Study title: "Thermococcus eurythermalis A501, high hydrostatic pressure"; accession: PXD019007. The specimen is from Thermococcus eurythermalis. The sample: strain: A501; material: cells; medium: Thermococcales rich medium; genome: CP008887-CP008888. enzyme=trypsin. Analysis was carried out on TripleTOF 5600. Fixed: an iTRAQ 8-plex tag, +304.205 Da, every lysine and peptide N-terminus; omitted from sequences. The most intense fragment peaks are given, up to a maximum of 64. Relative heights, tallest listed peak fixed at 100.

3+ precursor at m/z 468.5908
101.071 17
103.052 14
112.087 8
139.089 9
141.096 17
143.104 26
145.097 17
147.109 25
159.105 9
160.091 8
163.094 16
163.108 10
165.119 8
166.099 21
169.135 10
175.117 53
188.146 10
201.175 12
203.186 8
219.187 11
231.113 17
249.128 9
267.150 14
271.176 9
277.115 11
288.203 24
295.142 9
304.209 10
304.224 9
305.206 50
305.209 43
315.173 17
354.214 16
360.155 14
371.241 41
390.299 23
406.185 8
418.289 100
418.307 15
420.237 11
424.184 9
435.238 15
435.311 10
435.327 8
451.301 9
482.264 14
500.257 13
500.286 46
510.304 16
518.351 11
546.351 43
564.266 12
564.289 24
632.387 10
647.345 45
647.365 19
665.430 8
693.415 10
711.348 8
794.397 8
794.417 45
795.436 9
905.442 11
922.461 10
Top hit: IQFFEM(ox)LR
Match probability: 99%
Modified residues: oxidation on M6 | Chemical formula: C58[13C]7H102N15[15N]O16S | Calculated mass: 1402.7586 Da | Error: -5.7 ppm | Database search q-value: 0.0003 | Precursor neutral mass: 1402.751 Da | Order not fixed by the main ion series: none
Assignments:
b1: 418.289
y1: 175.117
y6-CH4SO: 794.417
y5-CH4SO: 647.345
intact tag: 305.209
b2: 546.351
y3-CH4SO: 371.241
y2: 288.203
y4: 564.289
a1: 390.299
imm. Q: 101.071
y3: 435.238
a2: 518.351
b3: 693.415
y2-NH3: 271.176
internal FFE: 424.184
a3: 665.430
y5: 711.348
imm. R-NH3: 112.087